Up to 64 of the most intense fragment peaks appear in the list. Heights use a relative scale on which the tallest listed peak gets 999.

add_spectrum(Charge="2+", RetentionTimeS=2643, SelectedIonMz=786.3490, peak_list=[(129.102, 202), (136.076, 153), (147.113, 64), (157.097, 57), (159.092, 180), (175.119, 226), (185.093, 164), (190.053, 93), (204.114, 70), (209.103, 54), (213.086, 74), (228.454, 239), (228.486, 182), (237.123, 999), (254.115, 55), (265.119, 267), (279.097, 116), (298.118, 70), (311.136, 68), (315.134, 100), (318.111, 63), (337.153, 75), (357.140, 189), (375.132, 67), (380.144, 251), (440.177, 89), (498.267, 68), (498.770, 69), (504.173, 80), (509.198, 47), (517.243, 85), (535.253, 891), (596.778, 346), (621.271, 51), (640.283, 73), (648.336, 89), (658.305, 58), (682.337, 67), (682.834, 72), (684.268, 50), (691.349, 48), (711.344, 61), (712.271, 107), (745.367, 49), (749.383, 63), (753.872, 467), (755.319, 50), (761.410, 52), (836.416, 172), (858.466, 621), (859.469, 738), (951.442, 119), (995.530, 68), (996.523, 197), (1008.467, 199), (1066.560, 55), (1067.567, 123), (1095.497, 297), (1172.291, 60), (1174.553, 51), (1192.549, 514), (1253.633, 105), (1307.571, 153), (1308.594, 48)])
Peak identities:
147.113 y1
337.153 y3
535.253 y5
648.336 y6
749.383 y7
836.416 y8
951.442 y9
1008.467 y10
1095.497 y11
1192.549 y12
596.778 y12(2+)
1307.571 y13
265.119 b2
380.144 b3
129.102 y1-H2O
517.243 y5-H2O
237.123 a2
157.097 internal PS-CO
185.093 internal PS
213.086 internal DP
279.097 internal YD
357.140 internal DPSG
136.076 immonium Y
Interpretation: TYDPSGDSTLPTCSK (confidence 99%)
Calculated mass: 1570.6821 Da; Mass error: +0.9 ppm; Intensity explained: 52%; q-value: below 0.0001; Order not shown by the fragments: T1-Y2, P11-T12, C13-S14

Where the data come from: Sample source (organism): Homo sapiens. Recorded for this sample: strain: HEK-293T; material: nuclear extract; extract: mNeonGreen-Trap immunoprecipitation. For digestion, trypsin was used. Acquisition: HCD on Orbitrap Exploris 480.